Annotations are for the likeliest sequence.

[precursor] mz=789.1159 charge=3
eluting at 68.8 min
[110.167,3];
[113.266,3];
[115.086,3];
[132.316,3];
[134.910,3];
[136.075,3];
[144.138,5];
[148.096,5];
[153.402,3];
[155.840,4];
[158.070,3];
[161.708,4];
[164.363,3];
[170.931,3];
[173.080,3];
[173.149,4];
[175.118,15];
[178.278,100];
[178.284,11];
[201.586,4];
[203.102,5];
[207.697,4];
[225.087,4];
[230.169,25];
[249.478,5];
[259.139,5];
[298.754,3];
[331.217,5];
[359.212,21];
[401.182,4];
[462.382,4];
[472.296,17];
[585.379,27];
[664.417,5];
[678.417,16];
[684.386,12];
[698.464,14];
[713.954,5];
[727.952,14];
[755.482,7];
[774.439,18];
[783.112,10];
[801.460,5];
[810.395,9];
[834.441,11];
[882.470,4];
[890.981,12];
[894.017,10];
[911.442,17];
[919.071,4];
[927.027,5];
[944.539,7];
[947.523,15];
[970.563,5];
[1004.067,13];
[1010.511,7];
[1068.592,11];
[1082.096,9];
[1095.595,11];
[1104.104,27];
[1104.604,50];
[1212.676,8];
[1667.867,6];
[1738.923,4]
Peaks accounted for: 175.12 [y1+], 203.10 [internal TT], 230.17 [whole tag], 259.14 [y2-NH3+], 331.22 [a1+], 359.21 [b1+], 472.30 [b2+], 585.38 [b3+], 678.42 [b8++], 684.39 [y11++], 698.46 [b4+], 727.95 [b9++], 755.48 [b5+], 783.11 [precursor-H2O+++], 810.40 [y8+], 834.44 [y14++], 882.47 [y15-NH3++], 890.98 [y15++], 894.02 [b13++], 911.44 [y9+], 944.54 [b14++], 947.52 [y16++], 1004.07 [y17++], 1010.51 [y10+], 1667.87 [y14+]
Rank 1: (tmt)-ELLIGNEK(tmt)VTSGSTTTTR (high)
Intensity explained: 46%; Bond coverage: 12 of 17; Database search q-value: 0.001; Precursor neutral mass: 2364.326 Da; Stretches of unproven order: N6-E7, S11-S13

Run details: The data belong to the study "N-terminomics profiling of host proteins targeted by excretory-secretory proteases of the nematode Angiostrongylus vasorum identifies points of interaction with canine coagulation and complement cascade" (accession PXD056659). The study's record names Canis lupus familiaris and Angiostrongylus vasorum. Recorded for this sample: material: plasma (citrate); health: healthy; tmt channels: Angiostrongylus vasorum ESP-treated and PBS control, 5 dogs each; extract: post-polymer N-terminal peptides (TAILS). Cleavage enzyme: trypsin. The measurements used Orbitrap Fusion Lumos as the mass spectrometer and HCD for fragmentation.